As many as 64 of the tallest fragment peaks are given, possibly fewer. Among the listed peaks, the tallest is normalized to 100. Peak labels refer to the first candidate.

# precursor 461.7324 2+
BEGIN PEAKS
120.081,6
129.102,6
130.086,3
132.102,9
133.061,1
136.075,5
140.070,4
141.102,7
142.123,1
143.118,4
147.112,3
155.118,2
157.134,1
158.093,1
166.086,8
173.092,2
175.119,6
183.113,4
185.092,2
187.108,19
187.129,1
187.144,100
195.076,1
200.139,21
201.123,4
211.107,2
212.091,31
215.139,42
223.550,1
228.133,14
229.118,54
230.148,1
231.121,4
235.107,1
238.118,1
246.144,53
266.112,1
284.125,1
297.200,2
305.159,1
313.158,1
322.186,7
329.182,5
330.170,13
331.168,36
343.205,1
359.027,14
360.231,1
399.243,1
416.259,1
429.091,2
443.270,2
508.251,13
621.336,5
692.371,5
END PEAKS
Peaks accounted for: 120.081 is imm F; 158.093 is y1-NH3; 175.119 is y1; 284.125 is b3-H2O; 305.159 is y2-NH3; 322.186 is y2; 508.251 is y4; 621.336 is y5; 692.371 is y6
Match: ETALGEFR [90%]
Mods: none
Monoisotopic mass: 921.4556 Da
Precursor mass error: -5.8 ppm
Explained intensity: 8%
From protein: Coiled-coil domain-containing protein 171 (Ccdc171, E9Q1U1)

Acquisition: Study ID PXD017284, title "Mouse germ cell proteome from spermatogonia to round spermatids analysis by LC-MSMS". Sample from Mus musculus. Conditions of this sample: material: male germ cells; time: round spermatids; fraction: fraction 1. Protein digestion was performed with trypsin. Instrument: Q Exactive HF; fragmentation: HCD.